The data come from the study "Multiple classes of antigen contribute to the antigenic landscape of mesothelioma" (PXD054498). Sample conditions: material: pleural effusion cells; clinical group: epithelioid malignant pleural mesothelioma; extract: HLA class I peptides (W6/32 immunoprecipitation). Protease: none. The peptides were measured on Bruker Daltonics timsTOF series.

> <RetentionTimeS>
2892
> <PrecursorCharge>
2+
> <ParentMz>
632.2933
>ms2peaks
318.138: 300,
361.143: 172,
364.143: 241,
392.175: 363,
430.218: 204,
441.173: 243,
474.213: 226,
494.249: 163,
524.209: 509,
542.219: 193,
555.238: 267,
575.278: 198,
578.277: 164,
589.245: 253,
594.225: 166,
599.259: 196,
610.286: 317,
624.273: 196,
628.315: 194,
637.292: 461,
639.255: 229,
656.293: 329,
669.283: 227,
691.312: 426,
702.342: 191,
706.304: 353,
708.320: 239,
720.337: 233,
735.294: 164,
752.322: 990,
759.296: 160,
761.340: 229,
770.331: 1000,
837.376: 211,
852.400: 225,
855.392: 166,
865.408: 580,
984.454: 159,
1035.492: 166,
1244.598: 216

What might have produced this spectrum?
DLYYNTITNF
Reliability: very high, 99%

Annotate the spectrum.
y4 at 494.249 | y8 at 1035.492 | b3 at 392.175 | b4 at 555.238 | b5 at 669.283 | b6 at 770.331 | b8 at 984.454 | y3-NH3 at 364.143 | y5-NH3 at 578.277 | y6-H2O at 691.312 | y7-NH3 at 855.392 | b6-H2O at 752.322 | b7-H2O at 865.408 | int. NTIT at 430.218 | int. YYN at 441.173 | int. YYNT at 542.219